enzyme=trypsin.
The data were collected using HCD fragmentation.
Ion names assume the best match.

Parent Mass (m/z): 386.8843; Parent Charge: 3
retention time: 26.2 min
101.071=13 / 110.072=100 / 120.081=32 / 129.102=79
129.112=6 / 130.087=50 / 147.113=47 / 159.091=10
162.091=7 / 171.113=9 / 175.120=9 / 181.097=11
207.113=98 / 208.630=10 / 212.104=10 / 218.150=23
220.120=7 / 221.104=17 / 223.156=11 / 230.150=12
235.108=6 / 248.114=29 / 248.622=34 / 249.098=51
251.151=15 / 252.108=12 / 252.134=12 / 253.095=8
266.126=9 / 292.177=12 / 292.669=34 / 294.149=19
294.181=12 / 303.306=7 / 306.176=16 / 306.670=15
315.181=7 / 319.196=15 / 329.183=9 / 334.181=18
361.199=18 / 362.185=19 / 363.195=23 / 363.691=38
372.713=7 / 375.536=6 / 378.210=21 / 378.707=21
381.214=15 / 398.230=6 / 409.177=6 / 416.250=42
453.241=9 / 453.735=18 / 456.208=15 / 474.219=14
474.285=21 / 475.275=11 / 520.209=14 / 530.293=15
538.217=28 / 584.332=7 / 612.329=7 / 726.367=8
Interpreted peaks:
- 147.113: y1+ +K
- 218.150: y2+ +A
- 319.196: y3+ +T
- 416.250: y4+ +P
- 208.630: y4++
- 530.293: y5+ +N
- 334.181: y6++ +H
- 266.126: b2+ +QH
- 315.181: b5++ +ILH
- 129.102: y1-H2O+
- 130.087: y1-NH3+
- 248.114: b2-H2O+
- 249.098: b2-NH3+
- 361.199: b3-H2O+
- 362.185: b3-NH3+
- 474.285: b4-H2O+
- 475.275: b4-NH3+
- 612.329: b5-NH3+
- 306.176: b5-H2O++
- 306.670: b5-NH3++
- 726.367: b6-NH3+
- 363.195: b6-H2O++
- 363.691: b6-NH3++
- 101.071: a1+
- 381.214: p-NH3+++
- 212.104: internal NP
- 223.156: internal HI-CO
- 251.151: internal HI
- 252.108: internal HN
- 110.072: immonium H
Top candidate: QHILHNPTAK
Estimated confidence: high, 99%
Other possibilities: none found
PTMs: none | Chemical formula: C51H83N17O14 | Theoretical neutral mass: 1157.6305 Da | Error: +0.5 ppm | Cleavages seen: 7 of 9 | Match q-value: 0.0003 | Observed mass: 1157.631 Da